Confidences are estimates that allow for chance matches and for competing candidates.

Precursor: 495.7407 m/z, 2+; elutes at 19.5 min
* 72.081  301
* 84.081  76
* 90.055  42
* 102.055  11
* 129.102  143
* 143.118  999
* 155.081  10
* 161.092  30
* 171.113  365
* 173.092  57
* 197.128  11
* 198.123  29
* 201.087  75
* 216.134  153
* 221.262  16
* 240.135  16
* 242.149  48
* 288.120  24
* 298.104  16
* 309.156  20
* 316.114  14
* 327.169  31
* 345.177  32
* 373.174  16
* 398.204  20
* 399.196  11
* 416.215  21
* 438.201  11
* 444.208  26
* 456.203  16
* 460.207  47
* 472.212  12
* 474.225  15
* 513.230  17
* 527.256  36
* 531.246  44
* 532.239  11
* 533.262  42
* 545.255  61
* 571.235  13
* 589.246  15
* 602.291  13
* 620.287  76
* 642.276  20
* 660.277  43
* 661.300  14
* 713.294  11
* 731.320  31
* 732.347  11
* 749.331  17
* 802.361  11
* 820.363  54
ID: AVAESKEDAA (confidence 99%)
Modified residues: none
Molecular formula: C40H67N11O18
Error: +0.3 ppm
Intensity explained: 81%
Bonds covered: 6 of 9
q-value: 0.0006
Protein: Large ribosomal subunit protein uL10 (rplJ, Q04JZ3)
Location: 157-166
Protein's organism: Streptococcus pneumoniae
Order not shown by the fragments: A1-V2, K6-D8
Fragment matches:
* 72.081  301 imm. V
* 84.081  76 imm. K-NH3
* 90.055  42 y1+
* 102.055  11 imm. E
* 129.102  143 ?
* 143.118  999 a2+
* 155.081  10 ?
* 161.092  30 y2+
* 171.113  365 b2+
* 173.092  57 internal AE-CO
* 197.128  11 ?
* 198.123  29 internal SK-H2O
* 201.087  75 internal AE
* 216.134  153 internal SK
* 221.262  16 ?
* 240.135  16 ?
* 242.149  48 b3+
* 288.120  24 internal AES
* 298.104  16 internal EDA-H2O
* 309.156  20 ?
* 316.114  14 internal EDA
* 327.169  31 internal ESK-H2O
* 345.177  32 internal ESK
* 373.174  16 internal KED
* 398.204  20 ?
* 399.196  11 ?
* 416.215  21 internal AESK
* 438.201  11 ?
* 444.208  26 internal KEDA
* 456.203  16 ?
* 460.207  47 internal SKED
* 472.212  12 ?
* 474.225  15 ?
* 513.230  17 ?
* 527.256  36 ?
* 531.246  44 ?
* 532.239  11 ?
* 533.262  42 y5+
* 545.255  61 ?
* 571.235  13 ?
* 589.246  15 ?
* 602.291  13 ?
* 620.287  76 y6+
* 642.276  20 ?
* 660.277  43 ?
* 661.300  14 ?
* 713.294  11 ?
* 731.320  31 y7-H2O+
* 732.347  11 ?
* 749.331  17 y7+
* 802.361  11 y8-H2O+
* 820.363  54 y8+

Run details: The study covers Streptococcus pneumoniae TIGR4 and Streptococcus pneumoniae D39. Recorded for this sample: strain: D39; genotype: wild type; material: cell lysate; extract: size-exclusion fractions 4-5, >10 kDa, SDS-PAGE band. enzyme=trypsin. These are HCD spectra acquired on Q Exactive HF.